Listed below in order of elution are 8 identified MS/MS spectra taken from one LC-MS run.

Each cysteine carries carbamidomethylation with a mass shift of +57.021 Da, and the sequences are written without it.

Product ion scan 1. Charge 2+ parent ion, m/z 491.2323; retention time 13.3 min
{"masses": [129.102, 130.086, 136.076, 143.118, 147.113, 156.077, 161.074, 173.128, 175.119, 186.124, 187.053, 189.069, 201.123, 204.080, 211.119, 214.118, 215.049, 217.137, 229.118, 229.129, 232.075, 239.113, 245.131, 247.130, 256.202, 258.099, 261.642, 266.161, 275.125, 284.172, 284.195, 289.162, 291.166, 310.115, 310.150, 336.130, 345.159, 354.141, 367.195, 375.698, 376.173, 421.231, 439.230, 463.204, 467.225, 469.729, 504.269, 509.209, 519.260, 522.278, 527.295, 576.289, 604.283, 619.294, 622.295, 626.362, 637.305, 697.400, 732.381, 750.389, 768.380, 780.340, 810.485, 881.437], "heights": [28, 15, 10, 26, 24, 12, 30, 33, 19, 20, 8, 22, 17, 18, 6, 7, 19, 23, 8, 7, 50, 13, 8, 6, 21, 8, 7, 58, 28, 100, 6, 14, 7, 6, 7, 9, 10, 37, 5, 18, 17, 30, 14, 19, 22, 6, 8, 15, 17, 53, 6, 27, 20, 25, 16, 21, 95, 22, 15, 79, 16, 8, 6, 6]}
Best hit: (carb)-GMLDTHHK (confidence 0.99)
Calculated mass: 980.4498 Da
Organism: Homo sapiens
Explained peaks:
129.102: y1-H2O
130.086: y1-NH3
147.113: y1
201.123: int. LD-CO
204.080: a2
211.119: int. TH-CO
217.137: int. ML-CO
229.118: int. LD
232.075: b2
239.113: int. TH
245.131: int. ML
247.130: int. HH-CO
261.642: y4++
266.161: y2-H2O
275.125: int. HH
284.172: y2
310.150: y5-H2O++
336.130: int. DTH-H2O
345.159: b3
354.141: int. DTH
375.698: y6++
376.173: int. THH
421.231: y3
467.225: int. LDTH
504.269: y4-H2O
522.278: y4
619.294: y5-H2O
637.305: y5
732.381: y6-H2O
750.389: y6
881.437: y7

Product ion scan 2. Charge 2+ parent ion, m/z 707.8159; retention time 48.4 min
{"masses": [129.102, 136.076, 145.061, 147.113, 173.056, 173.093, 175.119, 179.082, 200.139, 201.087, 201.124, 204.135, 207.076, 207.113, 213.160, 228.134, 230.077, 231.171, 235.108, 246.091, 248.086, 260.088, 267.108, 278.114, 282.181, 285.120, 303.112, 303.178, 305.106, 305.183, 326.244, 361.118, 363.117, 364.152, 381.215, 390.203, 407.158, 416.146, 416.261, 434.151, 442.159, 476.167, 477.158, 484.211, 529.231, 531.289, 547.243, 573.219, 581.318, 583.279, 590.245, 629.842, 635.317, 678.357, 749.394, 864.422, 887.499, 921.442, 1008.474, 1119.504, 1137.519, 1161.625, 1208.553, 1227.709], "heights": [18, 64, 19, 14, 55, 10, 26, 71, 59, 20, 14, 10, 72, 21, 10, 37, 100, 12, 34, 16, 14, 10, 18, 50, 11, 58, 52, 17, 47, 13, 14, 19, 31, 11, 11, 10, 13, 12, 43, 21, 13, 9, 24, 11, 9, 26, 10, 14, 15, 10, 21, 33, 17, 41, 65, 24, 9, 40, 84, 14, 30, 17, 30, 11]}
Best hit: (carb)-YAESGDAFDIQR (confidence 0.99)
Calculated mass: 1413.6161 Da
Organism: Homo sapiens
Explained peaks:
136.076: imm. Y
145.061: int. SG
173.056: int. GD
173.093: int. AE-CO
175.119: y1
179.082: a1
201.087: int. AE
207.076: b1
260.088: int. SGD
278.114: b2
303.178: y2
407.158: b3
416.261: y3
531.289: y4
678.357: y5
749.394: y6
864.422: y7
921.442: y8
1008.474: y9
1119.504: y10-H2O
1137.519: y10
1208.553: y11

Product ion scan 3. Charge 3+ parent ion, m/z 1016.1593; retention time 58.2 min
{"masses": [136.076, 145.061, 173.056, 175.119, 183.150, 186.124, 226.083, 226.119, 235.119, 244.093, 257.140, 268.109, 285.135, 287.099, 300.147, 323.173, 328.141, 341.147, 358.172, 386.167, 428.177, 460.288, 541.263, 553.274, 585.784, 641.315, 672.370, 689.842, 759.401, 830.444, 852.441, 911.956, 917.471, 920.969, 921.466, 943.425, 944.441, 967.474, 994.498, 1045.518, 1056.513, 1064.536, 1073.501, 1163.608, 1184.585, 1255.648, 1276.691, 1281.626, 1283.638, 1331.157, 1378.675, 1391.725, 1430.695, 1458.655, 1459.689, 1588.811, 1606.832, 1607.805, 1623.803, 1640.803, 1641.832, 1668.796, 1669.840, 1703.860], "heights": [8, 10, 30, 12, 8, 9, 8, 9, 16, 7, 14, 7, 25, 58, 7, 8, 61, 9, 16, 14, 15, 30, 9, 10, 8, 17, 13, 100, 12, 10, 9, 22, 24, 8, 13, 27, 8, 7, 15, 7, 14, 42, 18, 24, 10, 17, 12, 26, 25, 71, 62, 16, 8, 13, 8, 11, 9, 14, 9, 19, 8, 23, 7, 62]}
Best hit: (carb)-ENVPENSRPATGYPLPPQIFNESQYR (confidence 0.90)
Calculated mass: 3045.4581 Da
Organism: Homo sapiens
Explained peaks:
136.076: imm. Y
145.061: a1
173.056: b1
175.119: y1
226.083: int. EN-H2O
226.119: int. PQ
244.093: int. EN
287.099: b2
323.173: int. PPQ
341.147: int. PEN
358.172: a3
386.167: b3
428.177: int. PENS
553.274: y4
641.315: y10++
689.842: y11++
943.425: y7
1056.513: y8
1281.626: y10
1331.157: y23++
1378.675: y11
1458.655: b13
1588.811: y13
1640.803: a15
1668.796: b15

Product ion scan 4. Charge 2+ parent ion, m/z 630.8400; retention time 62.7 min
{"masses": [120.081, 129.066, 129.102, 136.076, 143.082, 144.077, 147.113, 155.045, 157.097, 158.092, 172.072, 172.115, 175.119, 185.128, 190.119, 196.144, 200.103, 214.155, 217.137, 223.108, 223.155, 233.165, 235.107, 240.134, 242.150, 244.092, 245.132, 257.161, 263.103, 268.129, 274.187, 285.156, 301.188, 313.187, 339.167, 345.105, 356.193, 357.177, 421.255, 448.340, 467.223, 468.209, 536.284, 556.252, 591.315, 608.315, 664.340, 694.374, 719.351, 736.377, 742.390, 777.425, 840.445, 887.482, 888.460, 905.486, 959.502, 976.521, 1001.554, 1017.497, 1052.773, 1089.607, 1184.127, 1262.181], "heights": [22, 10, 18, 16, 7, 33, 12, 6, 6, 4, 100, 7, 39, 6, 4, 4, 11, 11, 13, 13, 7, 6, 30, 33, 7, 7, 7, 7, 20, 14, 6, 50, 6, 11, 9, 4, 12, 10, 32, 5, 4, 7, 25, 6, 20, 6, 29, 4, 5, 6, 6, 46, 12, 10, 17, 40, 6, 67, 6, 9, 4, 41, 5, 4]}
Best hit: (carb)-QIAQLQDFVR (confidence 0.99)
Calculated mass: 1259.6622 Da
Organism: Homo sapiens
Explained peaks:
120.081: imm. F
144.077: a1
158.092: y1-NH3
172.072: b1
175.119: y1
185.128: int. IA
200.103: int. AQ
214.155: int. QL-CO
235.107: int. DF-CO
242.150: int. QL
244.092: int. QD
257.161: a2
263.103: int. DF
268.129: b2-NH3
274.187: y2
285.156: b2
313.187: int. IAQ
339.167: b3-NH3
356.193: b3
357.177: int. LQD
421.255: y3
467.223: b4-NH3
536.284: y4
664.340: y5
777.425: y6
888.460: y7-NH3
905.486: y7
959.502: y8-NH3
976.521: y8
1089.607: y9

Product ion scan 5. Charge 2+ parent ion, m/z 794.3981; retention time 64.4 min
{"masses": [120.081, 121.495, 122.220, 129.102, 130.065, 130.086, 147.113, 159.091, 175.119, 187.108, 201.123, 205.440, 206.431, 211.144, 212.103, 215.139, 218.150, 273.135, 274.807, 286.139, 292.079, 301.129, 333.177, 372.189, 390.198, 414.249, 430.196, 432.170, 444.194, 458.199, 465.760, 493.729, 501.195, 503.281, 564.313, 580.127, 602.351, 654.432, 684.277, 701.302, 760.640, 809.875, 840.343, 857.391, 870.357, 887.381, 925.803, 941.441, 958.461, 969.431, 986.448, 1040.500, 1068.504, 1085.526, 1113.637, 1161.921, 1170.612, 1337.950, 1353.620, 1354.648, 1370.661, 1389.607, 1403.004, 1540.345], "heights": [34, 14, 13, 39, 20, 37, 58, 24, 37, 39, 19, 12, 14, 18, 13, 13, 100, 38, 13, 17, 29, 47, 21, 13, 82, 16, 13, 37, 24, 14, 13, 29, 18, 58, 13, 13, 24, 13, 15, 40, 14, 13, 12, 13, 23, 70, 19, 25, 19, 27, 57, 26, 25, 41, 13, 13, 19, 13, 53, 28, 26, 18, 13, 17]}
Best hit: (carb)-REEGWWVVIGDAK (confidence 0.99)
Calculated mass: 1586.7841 Da
Organism: Homo sapiens
Explained peaks:
129.102: y1-H2O
130.086: y1-NH3
147.113: y1
159.091: imm. W
201.123: y2-NH3
218.150: y2
286.139: int. IGD
333.177: y3
372.189: y4-H2O
390.198: y4
444.194: b6++
458.199: b3
493.729: b7++
503.281: y5
602.351: y6
684.277: b5-NH3
701.302: b5
870.357: b6-NH3
887.381: b6
969.431: b7-NH3
986.448: b7
1085.526: b8
1353.620: b11-NH3
1370.661: b11

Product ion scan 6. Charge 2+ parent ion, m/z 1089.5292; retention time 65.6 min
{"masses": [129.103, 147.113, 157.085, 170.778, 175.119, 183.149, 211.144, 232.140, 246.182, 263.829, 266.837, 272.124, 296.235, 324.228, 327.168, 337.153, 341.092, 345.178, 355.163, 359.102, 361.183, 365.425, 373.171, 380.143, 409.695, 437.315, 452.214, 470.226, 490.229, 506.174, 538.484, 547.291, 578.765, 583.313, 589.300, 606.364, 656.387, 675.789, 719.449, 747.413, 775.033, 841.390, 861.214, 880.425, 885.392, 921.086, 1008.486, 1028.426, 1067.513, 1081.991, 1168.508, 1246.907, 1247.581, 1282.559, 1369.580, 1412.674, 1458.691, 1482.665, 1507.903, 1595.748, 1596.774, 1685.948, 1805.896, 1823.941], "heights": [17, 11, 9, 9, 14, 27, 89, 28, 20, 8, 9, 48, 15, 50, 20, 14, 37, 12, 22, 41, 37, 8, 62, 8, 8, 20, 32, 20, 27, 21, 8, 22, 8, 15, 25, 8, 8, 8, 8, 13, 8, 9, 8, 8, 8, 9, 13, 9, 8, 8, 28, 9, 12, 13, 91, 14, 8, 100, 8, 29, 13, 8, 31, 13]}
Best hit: (carb)-DLTPLILSNCQYQVEEGR (confidence 0.99)
Calculated mass: 2177.0423 Da
Organism: Homo sapiens
Explained peaks:
175.119: y1
183.149: int. PL-CO
211.144: int. PL
232.140: y2
272.124: b2
324.228: int. PLI
345.178: a3
355.163: b3-H2O
361.183: y3
373.171: b3
437.315: int. PLIL
452.214: b4-H2O
470.226: b4
490.229: y4
583.313: b5
589.300: y5
880.425: y7
1008.486: y8
1168.508: y9
1282.559: y10
1369.580: y11
1482.665: y12
1595.748: y13
1805.896: y15

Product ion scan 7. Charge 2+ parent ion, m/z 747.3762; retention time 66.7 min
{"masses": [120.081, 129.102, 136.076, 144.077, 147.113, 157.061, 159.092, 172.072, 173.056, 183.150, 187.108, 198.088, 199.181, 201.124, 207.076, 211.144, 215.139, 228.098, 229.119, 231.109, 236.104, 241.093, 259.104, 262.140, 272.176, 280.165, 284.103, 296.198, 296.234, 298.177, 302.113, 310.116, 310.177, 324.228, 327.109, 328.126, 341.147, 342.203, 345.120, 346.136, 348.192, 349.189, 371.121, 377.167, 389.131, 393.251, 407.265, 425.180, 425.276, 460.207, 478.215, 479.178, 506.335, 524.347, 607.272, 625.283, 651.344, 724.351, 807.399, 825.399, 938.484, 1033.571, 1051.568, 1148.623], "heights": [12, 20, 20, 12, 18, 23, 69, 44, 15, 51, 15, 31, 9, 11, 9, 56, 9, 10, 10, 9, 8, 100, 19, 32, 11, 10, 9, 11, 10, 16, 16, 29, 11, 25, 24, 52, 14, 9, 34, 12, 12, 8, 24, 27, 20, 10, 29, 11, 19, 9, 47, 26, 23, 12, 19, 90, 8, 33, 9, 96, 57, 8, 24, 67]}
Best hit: (carb)-GASSPLITVFTDDK (confidence 0.99)
Calculated mass: 1492.7409 Da
Explained peaks:
120.081: imm. F
129.102: y1-H2O
144.077: a2
147.113: y1
172.072: b2
183.150: int. PL-CO
201.124: int. TV
211.144: int. PL
215.139: int. IT
231.109: a3
241.093: b3-H2O
259.104: b3
262.140: y2
280.165: int. SPL-H2O
298.177: int. SPL
324.228: int. PLI
328.126: b4-H2O
346.136: b4
348.192: int. TVF
377.167: y3
425.180: b5-H2O
425.276: int. PLIT
460.207: y4-H2O
478.215: y4
479.178: int. FTDD
524.347: int. PLITV
607.272: y5-H2O
625.283: y5
651.344: b7-H2O
724.351: y6
825.399: y7
938.484: y8
1051.568: y9
1148.623: y10

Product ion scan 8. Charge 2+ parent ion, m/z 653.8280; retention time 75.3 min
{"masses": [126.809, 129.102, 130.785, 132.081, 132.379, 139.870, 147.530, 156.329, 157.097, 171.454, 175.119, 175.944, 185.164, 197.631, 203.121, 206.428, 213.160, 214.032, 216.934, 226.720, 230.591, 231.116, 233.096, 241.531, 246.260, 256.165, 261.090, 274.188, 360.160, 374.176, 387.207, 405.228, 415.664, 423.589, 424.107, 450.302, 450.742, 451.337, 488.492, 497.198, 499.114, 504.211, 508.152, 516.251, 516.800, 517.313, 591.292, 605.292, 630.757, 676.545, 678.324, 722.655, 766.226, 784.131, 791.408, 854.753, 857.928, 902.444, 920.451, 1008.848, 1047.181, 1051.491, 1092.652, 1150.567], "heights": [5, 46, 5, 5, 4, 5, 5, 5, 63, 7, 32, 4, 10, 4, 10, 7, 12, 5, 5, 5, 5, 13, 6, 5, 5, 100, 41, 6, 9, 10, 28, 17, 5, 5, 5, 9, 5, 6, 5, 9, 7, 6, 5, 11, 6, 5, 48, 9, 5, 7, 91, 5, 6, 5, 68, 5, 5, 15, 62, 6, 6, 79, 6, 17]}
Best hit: (carb)-LVMELSGEMVR (confidence 0.99)
Calculated mass: 1305.6421 Da
Organism: Homo sapiens
Explained peaks:
129.102: a1
157.097: b1
175.119: y1
203.121: int. VM-CO
231.116: int. VM
233.096: int. ME-CO
256.165: b2
261.090: int. ME
274.188: y2
360.160: int. VME
374.176: int. MEL
387.207: b3
405.228: y3
516.251: b4
591.292: y5
678.324: y6
791.408: y7
920.451: y8
1051.491: y9
1150.567: y10

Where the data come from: Sampled organism(s): Homo sapiens. The digesting enzyme was trypsin. Tandem mass spectra were obtained by HCD.